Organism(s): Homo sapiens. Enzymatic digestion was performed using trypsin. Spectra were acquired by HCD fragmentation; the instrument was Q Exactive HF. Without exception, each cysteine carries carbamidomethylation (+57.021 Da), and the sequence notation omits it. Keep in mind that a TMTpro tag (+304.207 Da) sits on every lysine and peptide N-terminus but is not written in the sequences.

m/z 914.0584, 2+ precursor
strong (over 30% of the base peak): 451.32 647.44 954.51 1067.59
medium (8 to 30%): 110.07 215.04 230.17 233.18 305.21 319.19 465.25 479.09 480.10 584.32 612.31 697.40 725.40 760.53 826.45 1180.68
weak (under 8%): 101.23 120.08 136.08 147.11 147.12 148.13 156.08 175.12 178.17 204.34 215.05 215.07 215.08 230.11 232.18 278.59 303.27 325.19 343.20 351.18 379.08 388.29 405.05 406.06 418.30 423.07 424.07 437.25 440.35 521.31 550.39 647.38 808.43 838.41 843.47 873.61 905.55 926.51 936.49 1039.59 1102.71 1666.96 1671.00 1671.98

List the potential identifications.
CFITQLLPVK
Posterior probability: 99%

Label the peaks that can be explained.
647.44 y3 | 451.32 y1 | 1067.59 b6 | 954.51 b5 | 612.31 b2 | 725.40 b3 | 1180.68 b7 | 465.25 b1 | 760.53 y4 | 826.45 b4 | 305.21 whole tag | 697.40 a3 | 584.32 a2 | 437.25 a1 | 936.49 b5-18 | 120.08 imm(F) | 1039.59 a6 | 230.11 internal TQ | 873.61 y5 | 1102.71 y7 | 343.20 internal ITQ | 550.39 y2 | 926.51 a5 | 808.43 b4-18 | 905.55 precursor-17^2+ | 325.19 internal ITQ-18

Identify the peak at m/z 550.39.
m/z 550.39 corresponds to y2, i.e. the last 2 residues (VK), charge 1+.